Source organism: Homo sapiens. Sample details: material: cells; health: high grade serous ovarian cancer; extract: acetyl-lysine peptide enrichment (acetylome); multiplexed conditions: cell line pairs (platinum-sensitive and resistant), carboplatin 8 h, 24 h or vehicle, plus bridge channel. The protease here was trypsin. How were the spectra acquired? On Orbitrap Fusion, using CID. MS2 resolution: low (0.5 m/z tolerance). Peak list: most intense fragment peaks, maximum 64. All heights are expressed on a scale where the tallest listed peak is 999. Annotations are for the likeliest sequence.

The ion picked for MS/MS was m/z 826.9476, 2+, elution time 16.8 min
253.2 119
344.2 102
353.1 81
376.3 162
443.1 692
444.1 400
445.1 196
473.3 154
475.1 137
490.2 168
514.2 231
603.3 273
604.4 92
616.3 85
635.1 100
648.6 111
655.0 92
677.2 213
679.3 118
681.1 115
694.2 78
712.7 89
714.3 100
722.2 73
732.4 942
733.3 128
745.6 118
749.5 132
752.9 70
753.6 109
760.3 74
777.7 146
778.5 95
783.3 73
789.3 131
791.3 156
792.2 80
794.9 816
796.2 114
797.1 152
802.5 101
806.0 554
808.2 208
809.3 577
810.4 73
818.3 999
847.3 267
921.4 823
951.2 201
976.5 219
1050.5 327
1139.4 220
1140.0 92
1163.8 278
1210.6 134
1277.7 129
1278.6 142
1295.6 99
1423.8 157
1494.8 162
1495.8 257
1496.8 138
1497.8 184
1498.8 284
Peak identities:
818.3: parent-H2O++
732.4: y4
921.4: b5
1050.5: b6
603.3: y3
847.3: y5
514.2: b2
1139.4: y7
976.5: y6
677.2: b3
490.2: y2
376.3: y1
473.3: y2-NH3
789.3: b4-NH3
1277.7: b8
733.3: y4 isotope
344.2: b1
714.3: y4-H2O
604.4: y3 isotope
ID: [TMT6plex]-NK[Acetyl]YEDEINK[TMT6plex] (0.99)
Molecular formula: C67[13C]8H119N15[15N]2O24
Mass error: -1.0 ppm
Explained intensity: 41%
Measured neutral mass: 1651.881 Da
Order not shown by the fragments: none